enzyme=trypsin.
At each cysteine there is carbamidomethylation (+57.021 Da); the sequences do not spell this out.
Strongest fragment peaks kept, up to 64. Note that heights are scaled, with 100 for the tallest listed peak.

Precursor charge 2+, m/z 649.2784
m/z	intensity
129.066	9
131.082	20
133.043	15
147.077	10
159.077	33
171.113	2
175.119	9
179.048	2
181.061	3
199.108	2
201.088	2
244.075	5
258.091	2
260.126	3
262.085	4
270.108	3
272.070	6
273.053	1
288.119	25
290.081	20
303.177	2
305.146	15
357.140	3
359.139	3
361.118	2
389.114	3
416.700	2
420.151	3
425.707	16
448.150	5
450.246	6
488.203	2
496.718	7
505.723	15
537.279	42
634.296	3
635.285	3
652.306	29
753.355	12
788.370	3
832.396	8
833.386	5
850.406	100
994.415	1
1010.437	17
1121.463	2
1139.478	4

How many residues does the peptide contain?
Its length is 11 residues.

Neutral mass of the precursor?
First m/z − 1.00728, then × 2: 1296.542 Da.

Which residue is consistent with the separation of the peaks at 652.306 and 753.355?
The spacing comes out at 101.049. That corresponds to threonine (T), residue mass 101.048.

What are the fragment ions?
- y1 +R, 175.12
- y2 +Q, 303.18
- y3 +F, 450.25
- y4 +S, 537.28
- y5 +D, 652.31
- y6 +T, 753.36
- y7 +P, 850.41
- y7²⁺, 425.71
- y8 +C, 1010.44
- y8²⁺, 505.72
- y9 +E, 1139.48
- b2 +SA, 159.08
- b3 +E, 288.12
- b4 +C, 448.15
- y5-H2O, 634.30
- y5-NH3, 635.29
- y7-H2O, 832.40
- y7-NH3, 833.39
- y7-H2O²⁺, 416.70
- y8-H2O²⁺, 496.72
- y9-H2O, 1121.46
- b3-H2O, 270.11
- a2, 131.08
- a3, 260.13
- internal PT-CO, 171.11
- internal PT, 199.11
- internal AE, 201.09
- internal CP, 258.09
- internal EC-CO, 262.09
- internal EC-H2O, 272.07
- internal EC, 290.08
- internal CPT, 359.14
- internal AEC, 361.12
- immonium C(cam), 133.04

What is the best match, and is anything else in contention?
SAECPTDSFQR (99%)

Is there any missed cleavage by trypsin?
There are none.

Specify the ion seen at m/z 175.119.
The ion y1 gives the peak at m/z 175.119; it corresponds to the last residue (R), charge 1+.